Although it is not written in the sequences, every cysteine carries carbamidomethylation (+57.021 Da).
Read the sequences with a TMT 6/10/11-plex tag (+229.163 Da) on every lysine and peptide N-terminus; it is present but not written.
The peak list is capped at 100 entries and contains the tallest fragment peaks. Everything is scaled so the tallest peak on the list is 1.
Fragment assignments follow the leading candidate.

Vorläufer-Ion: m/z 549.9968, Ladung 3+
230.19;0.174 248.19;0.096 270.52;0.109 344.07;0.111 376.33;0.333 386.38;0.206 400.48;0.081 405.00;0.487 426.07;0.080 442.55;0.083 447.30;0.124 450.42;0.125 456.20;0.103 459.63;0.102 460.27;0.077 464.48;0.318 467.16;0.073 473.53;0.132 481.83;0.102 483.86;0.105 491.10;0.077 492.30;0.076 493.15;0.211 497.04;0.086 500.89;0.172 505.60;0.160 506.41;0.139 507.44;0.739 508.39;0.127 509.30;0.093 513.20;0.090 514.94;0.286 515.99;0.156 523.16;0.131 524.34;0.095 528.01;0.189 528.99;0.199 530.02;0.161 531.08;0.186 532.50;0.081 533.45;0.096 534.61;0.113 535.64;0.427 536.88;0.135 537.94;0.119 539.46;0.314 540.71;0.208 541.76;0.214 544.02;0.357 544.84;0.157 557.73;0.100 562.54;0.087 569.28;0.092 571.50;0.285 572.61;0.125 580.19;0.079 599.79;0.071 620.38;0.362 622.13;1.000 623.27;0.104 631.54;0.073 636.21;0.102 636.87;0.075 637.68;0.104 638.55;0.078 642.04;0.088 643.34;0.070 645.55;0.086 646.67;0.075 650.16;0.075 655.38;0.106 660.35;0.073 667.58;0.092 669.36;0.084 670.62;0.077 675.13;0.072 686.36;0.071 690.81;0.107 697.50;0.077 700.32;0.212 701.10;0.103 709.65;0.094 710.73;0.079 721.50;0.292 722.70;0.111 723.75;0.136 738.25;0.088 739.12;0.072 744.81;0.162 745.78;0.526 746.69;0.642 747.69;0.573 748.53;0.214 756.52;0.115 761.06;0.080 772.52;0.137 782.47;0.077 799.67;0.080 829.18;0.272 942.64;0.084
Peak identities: 376.33 -> y1, 507.44 -> y2, 620.38 -> y3, 721.50 -> y4, 481.83 -> y6^2+, 386.38 -> b1, 686.36 -> b3, 799.67 -> b4, 400.48 -> b4^2+, 464.48 -> b5^2+, 514.94 -> b6^2+, 571.50 -> b7^2+, 636.87 -> b8^2+, 782.47 -> b4-17, 544.02 -> precursor-18^3+, 508.39 -> y2 isotope
Candidates: {"RNWIQTIMK": "firm"}
Modifications: only the fixed ones
Chemical formula: C69[13C]8H128N18[15N]2O17S
Error: -0.6 ppm
Backbone bonds with an ion: 7 of 8
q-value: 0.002
Organism: Homo sapiens

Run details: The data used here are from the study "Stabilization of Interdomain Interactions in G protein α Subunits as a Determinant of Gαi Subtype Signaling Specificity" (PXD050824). Organism of origin: Homo sapiens. On-bead tryptic digestion of proximity-labeled proteins, TMT 11-plex labeling, high-pH reversed-phase fractionation into eight fractions; nanoLC C18 50 cm, Orbitrap Fusion with multinotch SPS-MS3 quantitation. For digestion, trypsin was used. For these measurements the instrument was Orbitrap Fusion and fragmentation was done by CID. MS2 resolution: low (0.5 m/z tolerance).